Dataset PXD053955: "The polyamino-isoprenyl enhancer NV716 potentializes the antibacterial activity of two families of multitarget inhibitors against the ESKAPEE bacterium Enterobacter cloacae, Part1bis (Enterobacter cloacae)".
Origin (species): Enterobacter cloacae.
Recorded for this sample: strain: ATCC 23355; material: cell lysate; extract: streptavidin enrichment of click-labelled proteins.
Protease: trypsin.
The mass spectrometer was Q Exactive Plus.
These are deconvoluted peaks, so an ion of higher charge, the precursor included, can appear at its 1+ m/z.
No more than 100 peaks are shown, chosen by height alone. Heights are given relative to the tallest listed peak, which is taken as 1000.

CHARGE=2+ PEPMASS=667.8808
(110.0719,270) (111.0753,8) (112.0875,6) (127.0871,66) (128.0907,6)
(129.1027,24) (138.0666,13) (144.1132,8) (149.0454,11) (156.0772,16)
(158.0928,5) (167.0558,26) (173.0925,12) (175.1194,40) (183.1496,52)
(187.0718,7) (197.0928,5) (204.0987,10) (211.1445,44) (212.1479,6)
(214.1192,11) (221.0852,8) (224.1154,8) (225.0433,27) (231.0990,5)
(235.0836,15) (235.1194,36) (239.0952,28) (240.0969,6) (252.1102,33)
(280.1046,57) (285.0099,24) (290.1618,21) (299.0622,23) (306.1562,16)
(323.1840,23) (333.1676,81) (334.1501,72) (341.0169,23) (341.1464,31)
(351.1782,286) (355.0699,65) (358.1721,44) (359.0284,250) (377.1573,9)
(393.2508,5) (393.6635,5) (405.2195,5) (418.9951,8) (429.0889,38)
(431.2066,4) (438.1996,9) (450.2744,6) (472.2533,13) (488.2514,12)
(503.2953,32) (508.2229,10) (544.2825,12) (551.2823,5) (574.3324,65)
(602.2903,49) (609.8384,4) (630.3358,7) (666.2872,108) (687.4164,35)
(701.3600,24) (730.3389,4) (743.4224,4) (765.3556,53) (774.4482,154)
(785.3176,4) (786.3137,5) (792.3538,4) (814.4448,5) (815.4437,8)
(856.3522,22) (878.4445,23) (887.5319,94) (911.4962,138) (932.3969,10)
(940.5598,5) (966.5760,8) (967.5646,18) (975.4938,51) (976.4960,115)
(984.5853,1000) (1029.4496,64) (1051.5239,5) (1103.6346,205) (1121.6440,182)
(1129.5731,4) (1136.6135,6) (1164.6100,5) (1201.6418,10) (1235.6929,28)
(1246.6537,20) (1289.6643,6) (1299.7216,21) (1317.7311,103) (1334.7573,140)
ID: VNHPISIAGATVR
Posterior probability: 99%
Next best: none found
Modifications: none
Formula: C58H99N19O17
Mass error: +0.3 ppm
Source protein: Putative 4-hydroxy-4-methyl-2-oxoglutarate aldolase (HWQ14_06315, A0A7H8UD24)
Location: 151-163
Precursor neutral mass: 1333.747 Da
Residues whose order the peaks leave open: G9-V12
Identified fragments:
984.5853	y(10)
351.1782	b(3)
110.0719	H immonium
1103.6346	y(11)-H2O
1121.6440	y(11)
774.4482	y(8)
1334.7573	parent
887.5319	y(9)
333.1676	b(3)-H2O
334.1501	b(3)-NH3
574.3324	y(6)
183.1496	internal-PI-CO
211.1445	internal-PI
175.1194	y(1)
235.1194	internal-HP
687.4164	y(7)
252.1102	internal-NH
503.2953	y(5)
1235.6929	y(12)
323.1840	a(3)
967.5646	y(10)-NH3
472.2533	b(10)-NH3^2
173.0925	internal-AT
214.1192	b(2)
815.4437	b(8)-NH3
111.0753	H immonium iso1
966.5760	y(10)-H2O
224.1154	internal-NH-CO
630.3358	b(6)-H2O
212.1479	internal-PI iso1
112.0875	R-NH3 immonium
197.0928	b(2)-NH3
158.0928	y(1)-NH3
609.8384	y(12)-NH3^2
743.4224	b(7)-H2O
431.2066	b(4)-NH3